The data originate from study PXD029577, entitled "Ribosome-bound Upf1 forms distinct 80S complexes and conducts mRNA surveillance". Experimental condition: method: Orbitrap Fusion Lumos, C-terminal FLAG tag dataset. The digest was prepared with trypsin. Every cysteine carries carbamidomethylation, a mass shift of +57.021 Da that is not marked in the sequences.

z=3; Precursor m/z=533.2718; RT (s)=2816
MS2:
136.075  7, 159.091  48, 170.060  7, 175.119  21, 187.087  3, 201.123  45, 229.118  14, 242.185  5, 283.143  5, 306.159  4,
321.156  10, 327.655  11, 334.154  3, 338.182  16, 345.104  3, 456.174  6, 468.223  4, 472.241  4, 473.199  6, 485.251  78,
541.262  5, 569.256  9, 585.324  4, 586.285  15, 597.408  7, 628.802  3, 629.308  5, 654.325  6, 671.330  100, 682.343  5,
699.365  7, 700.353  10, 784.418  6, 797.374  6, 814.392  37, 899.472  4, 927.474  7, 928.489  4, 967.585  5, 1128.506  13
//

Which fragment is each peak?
{"175.119": "y1 +R", "338.182": "y2 +Y", "485.251": "y3 +F", "671.330": "y4 +W", "784.418": "y5 +I", "1128.506": "y8 +DDN", "628.802": "y9 2+ +K", "229.118": "b2 +DI", "585.324": "b5 +LKD", "700.353": "b6 +D", "814.392": "b7 +N", "927.474": "b8 +I", "321.156": "y2-NH3", "468.223": "y3-NH3", "327.655": "y4-NH3 2+", "682.343": "b6-H2O", "797.374": "b7-NH3", "201.123": "a2", "242.185": "int(LK)", "306.159": "int(WF-CO)", "334.154": "int(WF)", "345.104": "int(DDN)", "472.241": "int(LKDD)", "473.199": "int(KDDN)", "136.075": "Imm-Y", "159.091": "Imm-W", "629.308": "y9 2+ isotope"}

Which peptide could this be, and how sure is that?
DILKDDNIWFYR (99%)